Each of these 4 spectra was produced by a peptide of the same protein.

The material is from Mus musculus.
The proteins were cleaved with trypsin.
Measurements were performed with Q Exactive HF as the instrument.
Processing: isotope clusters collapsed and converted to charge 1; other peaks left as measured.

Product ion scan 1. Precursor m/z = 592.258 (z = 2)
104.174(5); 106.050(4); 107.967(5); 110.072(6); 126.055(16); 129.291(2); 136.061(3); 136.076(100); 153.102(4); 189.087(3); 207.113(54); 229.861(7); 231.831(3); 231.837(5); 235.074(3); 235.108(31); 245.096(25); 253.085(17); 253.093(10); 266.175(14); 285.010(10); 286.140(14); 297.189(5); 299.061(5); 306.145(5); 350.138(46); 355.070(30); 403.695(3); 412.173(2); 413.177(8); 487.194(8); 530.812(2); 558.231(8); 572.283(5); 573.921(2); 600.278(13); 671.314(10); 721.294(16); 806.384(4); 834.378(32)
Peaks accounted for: 106.050 [y1], 110.072 [imm H], 136.076 [imm Y], 189.087 [y2-CH4SO], 207.113 [a2], 235.074 [y2-H2O], 235.108 [b2], 245.096 [int(PM(ox))], 253.085 [y2], 253.093 [int(HD)], 286.140 [y3-CH4SO], 306.145 [b3], 350.138 [y3], 487.194 [int(AYHD)], 721.294 [b6], 806.384 [a7], 834.378 [b7]
Sequences that fit:
1. YAAYHDLPM(ox)S (confidence 0.99)

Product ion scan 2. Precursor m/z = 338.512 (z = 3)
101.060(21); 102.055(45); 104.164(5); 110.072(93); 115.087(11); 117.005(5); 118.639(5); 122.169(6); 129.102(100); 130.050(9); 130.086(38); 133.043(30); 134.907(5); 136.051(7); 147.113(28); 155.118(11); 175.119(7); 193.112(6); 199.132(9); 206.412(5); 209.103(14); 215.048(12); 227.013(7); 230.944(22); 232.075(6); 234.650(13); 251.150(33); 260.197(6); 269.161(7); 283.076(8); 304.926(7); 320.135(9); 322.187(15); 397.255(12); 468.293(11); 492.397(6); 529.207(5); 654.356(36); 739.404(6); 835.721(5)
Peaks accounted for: 102.055 [imm E], 110.072 [imm H], 129.102 [y1-H2O], 130.086 [y1-NH3], 133.043 [imm C(cam)], 147.113 [y1], 199.132 [y3^2+], 234.650 [y4^2+], 260.197 [y2], 322.187 [int(AHL)], 397.255 [y3], 468.293 [y4], 529.207 [b5-NH3], 654.356 [y6]
Sequences that fit:
1. KAC(cam)GEAHLK (confidence 0.99)

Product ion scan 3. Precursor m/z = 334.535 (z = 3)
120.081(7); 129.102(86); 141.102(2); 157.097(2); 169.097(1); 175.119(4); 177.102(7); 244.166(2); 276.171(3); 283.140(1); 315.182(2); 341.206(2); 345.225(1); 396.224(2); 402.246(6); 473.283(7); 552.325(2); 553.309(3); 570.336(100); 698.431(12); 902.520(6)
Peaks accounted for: 120.081 [imm F], 129.102 [a2], 141.102 [int(PA-CO)], 157.097 [b2], 169.097 [int(PA)], 175.119 [y1], 276.171 [a3], 283.140 [int(PAGG)], 341.206 [y7-NH3^2+], 345.225 [y3], 396.224 [int(PAGGI)], 402.246 [y4], 473.283 [y5], 553.309 [y6-NH3], 570.336 [y6], 698.431 [y7], 902.520 [y9]
Sequences that fit:
1. VGFKPAGGIR (confidence 0.99)

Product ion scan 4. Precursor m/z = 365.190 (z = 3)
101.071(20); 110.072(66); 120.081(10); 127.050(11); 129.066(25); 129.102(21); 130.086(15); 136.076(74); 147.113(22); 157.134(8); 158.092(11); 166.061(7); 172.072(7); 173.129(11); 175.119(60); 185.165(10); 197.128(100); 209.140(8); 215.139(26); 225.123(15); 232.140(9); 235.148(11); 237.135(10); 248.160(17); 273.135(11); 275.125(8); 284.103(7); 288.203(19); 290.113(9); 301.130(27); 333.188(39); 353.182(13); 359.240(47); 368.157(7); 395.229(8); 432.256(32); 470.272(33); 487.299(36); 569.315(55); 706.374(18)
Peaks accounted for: 101.071 [imm Q], 110.072 [imm H], 136.076 [imm Y], 158.092 [y1-NH3], 175.119 [y1], 197.128 [a2], 209.140 [int(HV-CO)], 225.123 [b2], 232.140 [y2], 237.135 [int(HV)], 273.135 [int(YH-CO)], 275.125 [int(HH)], 301.130 [int(YH)], 333.188 [y3], 432.256 [y4], 569.315 [y5], 706.374 [y6]
Sequences that fit:
1. (pyro)-QIYHHVTGR (confidence 0.99)

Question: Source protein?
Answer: Deoxyribose-phosphate aldolase (Dera, Q91YP3).

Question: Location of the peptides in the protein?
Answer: KACGEAHLK (180-188), VGFKPAGGIR (251-260), QIYHHVTGR (300-308), YAAYHDLPMS (309-318).

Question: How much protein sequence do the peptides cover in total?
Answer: Sequence coverage: 38/318 residues, 12%.